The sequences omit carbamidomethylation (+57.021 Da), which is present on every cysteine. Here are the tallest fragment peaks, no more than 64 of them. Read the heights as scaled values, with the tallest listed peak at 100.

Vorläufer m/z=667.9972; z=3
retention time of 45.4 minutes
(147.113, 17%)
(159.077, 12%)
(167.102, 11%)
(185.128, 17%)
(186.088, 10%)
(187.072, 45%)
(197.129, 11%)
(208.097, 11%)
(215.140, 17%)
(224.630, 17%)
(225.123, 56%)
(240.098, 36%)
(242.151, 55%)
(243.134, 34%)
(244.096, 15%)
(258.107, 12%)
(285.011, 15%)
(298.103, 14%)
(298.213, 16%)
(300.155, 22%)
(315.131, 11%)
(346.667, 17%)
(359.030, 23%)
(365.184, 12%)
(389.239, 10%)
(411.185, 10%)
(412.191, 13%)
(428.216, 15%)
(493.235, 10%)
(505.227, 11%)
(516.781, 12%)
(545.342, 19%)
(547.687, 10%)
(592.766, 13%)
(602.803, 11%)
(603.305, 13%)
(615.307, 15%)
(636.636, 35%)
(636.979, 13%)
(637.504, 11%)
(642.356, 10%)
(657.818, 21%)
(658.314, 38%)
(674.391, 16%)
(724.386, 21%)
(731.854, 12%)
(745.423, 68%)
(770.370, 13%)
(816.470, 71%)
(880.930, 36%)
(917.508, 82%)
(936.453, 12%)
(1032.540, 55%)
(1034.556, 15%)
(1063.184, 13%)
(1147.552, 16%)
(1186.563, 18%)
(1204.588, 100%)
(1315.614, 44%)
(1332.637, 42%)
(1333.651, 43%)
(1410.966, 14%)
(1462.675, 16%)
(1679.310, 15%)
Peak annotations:
147.113  y1 +K
389.239  y3 +LE
545.342  y4 +R
674.391  y5 +E
745.423  y6 +A
816.470  y7 +A
917.508  y8 +T
1032.540  y9 +D
1147.552  y10 +D
1204.588  y11 +G
602.803  y11++
1332.637  y12 +Q
880.930  y16++
242.151  b2 +LQ
428.216  b4 +GQ(+0.98)
1186.563  y11-H2O
1315.614  y12-NH3
657.818  y12-H2O++
658.314  y12-NH3++
936.453  y17-NH3++
225.123  b2-NH3
411.185  b4-NH3
159.077  internal GQ(+0.98)-CO
186.088  internal QG
187.072  internal GQ(+0.98)
215.140  internal Q(+0.98)L-CO
240.098  internal EQ-H2O
243.134  internal Q(+0.98)L
258.107  internal EQ
300.155  internal GQ(+0.98)L
315.131  internal QGQ(+0.98)
603.305  y11++ iso1
1333.651  y12 iso1
Sequence: LQGQ(+0.98)LEQGDDTAAERLEK (high, 95%)
PTMs: deamidation on Q4; Chemical formula: C82H136N24O34; Mass error: +2.3 ppm; Intensity explained: 70%; Cleavages seen: 13 of 17; Precursor neutral mass: 2000.970 Da; Stretches of unproven order: L1-Q2, G3-Q4, L5-E6, L16-E17

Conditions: The sample comes from Homo sapiens. Sample details: material: cultured colon cancer cells; method: Q Exactive LC-MS/MS. The protease here was trypsin. Fragmentation: HCD.